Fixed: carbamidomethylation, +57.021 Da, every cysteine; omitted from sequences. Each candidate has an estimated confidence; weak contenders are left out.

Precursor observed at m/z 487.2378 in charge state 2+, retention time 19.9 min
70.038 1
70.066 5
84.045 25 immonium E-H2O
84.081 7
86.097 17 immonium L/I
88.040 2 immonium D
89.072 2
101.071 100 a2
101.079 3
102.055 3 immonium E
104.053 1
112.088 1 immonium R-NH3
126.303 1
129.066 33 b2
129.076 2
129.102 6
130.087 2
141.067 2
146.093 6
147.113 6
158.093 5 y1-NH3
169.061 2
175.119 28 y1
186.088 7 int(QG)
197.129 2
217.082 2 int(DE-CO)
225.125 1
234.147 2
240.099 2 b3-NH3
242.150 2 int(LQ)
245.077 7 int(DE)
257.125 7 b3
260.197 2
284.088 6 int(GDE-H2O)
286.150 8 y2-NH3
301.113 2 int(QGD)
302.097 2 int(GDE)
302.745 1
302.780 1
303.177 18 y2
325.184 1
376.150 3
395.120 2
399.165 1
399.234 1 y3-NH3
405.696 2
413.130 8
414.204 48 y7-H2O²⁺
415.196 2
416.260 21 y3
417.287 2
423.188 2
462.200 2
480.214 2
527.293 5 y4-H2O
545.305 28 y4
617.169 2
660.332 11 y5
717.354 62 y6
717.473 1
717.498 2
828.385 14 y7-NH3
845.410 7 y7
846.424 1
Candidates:
  GAQGDELQR: 0.99
Theoretical neutral mass: 972.4625 Da | Error: -1.5 ppm | Explained intensity: 84% | Cleavages seen: 7 of 8 | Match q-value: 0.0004 | Source protein: Trehalose transporter 1 (Tret1, A1Z8N1) | Residues: 145-153 | Precursor neutral mass: 972.461 Da

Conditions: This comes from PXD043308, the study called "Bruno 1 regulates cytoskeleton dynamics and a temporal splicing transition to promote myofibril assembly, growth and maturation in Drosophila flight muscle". Sampled organism(s): Drosophila melanogaster. The sample: material: flight muscle. The peptides come from proteins digested with trypsin. The instrument was Q Exactive HF, and the fragmentation method was HCD.